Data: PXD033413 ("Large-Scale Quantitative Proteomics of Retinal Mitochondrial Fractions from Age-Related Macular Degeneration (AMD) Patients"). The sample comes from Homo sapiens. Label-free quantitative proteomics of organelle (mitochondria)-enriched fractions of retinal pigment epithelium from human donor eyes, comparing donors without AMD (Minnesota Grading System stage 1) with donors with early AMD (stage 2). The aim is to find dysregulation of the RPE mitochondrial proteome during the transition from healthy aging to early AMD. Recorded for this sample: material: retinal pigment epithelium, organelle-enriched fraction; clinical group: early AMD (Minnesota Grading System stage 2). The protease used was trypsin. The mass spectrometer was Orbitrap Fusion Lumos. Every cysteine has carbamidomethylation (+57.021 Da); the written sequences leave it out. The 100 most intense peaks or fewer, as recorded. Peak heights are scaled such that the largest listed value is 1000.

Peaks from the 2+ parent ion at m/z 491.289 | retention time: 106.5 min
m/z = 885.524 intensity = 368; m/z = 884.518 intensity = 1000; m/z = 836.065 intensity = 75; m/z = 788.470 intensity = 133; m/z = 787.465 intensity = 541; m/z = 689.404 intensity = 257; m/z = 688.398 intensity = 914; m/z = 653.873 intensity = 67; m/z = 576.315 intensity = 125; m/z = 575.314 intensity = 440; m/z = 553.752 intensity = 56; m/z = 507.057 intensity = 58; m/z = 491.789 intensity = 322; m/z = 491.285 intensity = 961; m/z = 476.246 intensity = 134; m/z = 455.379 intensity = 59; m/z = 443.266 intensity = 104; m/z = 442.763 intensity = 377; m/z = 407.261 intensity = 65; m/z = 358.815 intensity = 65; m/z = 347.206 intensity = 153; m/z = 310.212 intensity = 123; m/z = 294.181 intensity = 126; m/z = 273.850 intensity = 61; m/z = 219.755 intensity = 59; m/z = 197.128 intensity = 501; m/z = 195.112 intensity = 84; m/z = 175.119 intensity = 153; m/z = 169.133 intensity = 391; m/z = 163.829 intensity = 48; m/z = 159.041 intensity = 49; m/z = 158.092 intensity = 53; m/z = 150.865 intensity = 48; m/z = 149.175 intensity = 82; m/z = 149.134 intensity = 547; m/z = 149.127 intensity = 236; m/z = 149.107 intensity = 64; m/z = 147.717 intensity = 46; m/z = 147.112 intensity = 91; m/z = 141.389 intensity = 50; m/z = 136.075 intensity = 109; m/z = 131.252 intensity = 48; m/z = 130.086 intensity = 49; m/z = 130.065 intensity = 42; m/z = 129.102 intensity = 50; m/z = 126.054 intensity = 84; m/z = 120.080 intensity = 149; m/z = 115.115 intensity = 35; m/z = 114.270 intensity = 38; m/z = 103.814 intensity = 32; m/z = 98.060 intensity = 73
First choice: PPVIVETAR (prob. 99%)
Modifications: none
Calculated mass: 980.5655 Da
Explained intensity: 62%
Cleavages seen: 7 of 8
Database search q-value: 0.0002
Organism: Homo sapiens
Precursor neutral mass: 980.563 Da
Fragment annotation: 158.09 y1-NH3 | 169.13 internal-PV-CO | 175.12 y1 | 195.11 b2 | 197.13 internal-PV | 294.18 b3 | 310.21 internal-PVI | 347.21 y3 | 407.26 b4 | 442.76 y8 2+ | 443.27 y8 2+ isotope | 476.25 y4 | 575.31 y5 | 576.32 y5 isotope | 688.40 y6 | 689.40 y6 isotope | 787.47 y7 | 788.47 y7 isotope | 884.52 y8 | 885.52 y8 isotope